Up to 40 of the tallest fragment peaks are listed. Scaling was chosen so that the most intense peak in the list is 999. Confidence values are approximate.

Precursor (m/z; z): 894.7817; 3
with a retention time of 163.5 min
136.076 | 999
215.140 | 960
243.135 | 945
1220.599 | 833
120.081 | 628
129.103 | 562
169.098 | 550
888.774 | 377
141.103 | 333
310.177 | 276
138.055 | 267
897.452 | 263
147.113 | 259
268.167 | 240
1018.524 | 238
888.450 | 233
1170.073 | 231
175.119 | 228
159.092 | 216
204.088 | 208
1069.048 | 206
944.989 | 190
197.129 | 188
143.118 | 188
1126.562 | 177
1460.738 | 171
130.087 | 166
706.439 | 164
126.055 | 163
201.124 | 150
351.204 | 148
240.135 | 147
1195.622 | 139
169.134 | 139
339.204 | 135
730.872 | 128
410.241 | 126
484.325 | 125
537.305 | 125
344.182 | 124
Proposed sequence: IETSDTFLDSIHQNAISC(+57.02)INIYK, probability 0.99
Modifications: carbamidomethylation on C18
Elemental formula: C117H184N30O40S
Theoretical neutral mass: 2681.3007 Da
Mass error: +8.4 ppm
Share of listed intensity explained: 70%
Backbone bonds with an ion: 13 of 22
Source protein: Actin-related protein 2/3 complex subunit (sop2, Q5S745)
Species: Bombyx mori
Residues whose order the peaks leave open: I1-E2, D9-I11, H12-Q13, N14-I16, S17-I19, N20-I21
Peaks accounted for: {"F immonium": 120.08, "y1-H2O": 129.10, "y1-NH3": 130.09, "Y immonium": 136.08, "y1": 147.11, "int SI": 201.12, "a2": 215.14, "b2": 243.14, "y2": 310.18, "b3": 344.18, "y4": 537.31, "y12^2": 730.87, "y15^2": 888.45, "prec-H2O^3": 888.77, "y7": 897.45, "y16^2": 944.99, "y17^2": 1018.52, "y18^2": 1069.05, "y19^2": 1126.56, "y20^2": 1170.07, "y10": 1195.62, "y21^2": 1220.60, "y12": 1460.74}

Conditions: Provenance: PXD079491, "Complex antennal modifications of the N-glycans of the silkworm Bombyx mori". Species of origin: Bombyx mori. The sample: extract: HILIC glycopeptide enrichment, trypsin in-solution digest. Enzymatic digestion was performed using trypsin. MS instrument: Q Exactive HF | fragmentation: HCD.